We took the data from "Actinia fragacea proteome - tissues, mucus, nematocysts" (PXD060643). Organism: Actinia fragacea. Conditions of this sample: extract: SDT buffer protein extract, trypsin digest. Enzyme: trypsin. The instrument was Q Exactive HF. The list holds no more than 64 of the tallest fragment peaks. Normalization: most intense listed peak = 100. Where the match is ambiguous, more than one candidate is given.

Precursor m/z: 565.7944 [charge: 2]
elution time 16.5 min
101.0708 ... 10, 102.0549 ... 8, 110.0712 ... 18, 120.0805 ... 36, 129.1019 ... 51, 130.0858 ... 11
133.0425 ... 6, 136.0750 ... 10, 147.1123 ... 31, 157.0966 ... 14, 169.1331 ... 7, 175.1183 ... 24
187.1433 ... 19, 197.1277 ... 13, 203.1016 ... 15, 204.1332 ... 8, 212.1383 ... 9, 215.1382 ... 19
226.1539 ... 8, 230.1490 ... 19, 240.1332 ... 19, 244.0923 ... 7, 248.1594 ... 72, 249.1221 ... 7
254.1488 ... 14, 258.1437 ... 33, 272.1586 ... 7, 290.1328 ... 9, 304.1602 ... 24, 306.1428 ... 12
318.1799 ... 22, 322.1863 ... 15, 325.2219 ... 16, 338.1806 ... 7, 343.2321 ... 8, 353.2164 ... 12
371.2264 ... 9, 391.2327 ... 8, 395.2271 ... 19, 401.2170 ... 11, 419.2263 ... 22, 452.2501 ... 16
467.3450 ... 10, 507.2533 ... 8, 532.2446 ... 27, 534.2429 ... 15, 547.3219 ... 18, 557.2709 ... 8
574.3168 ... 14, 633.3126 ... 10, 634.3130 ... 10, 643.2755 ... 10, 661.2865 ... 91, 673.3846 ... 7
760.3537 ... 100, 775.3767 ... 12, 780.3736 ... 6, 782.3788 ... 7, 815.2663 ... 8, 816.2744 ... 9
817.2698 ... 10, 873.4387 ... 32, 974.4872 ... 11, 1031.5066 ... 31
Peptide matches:
#1 VGTLVENNER (99%)
PTMs: none
Chemical formula: C46H79N15O18
Precursor mass error: +1.3 ppm
Explained intensity: 53%
Bonds covered: 8 of 9
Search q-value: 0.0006
Order not shown by the fragments: none
Fragment annotation: immonium E = 102.05, a2 = 129.10, b2 = 157.10, y1 = 175.12, TL-28 internal = 187.14, TL-18 internal = 197.13, TL internal = 215.14, a3 = 230.15, b3-18 = 240.13, EN internal = 244.09, GTL-18 internal = 254.15, b3 = 258.14, GTL internal = 272.16, y2 = 304.16, a4 = 343.23, b4-18 = 353.22, b4 = 371.23, y9-18(2+) = 507.25, y4 = 532.24, y5-18 = 643.28, y5 = 661.29, y6 = 760.35, y7 = 873.44, y8 = 974.49, y9 = 1031.51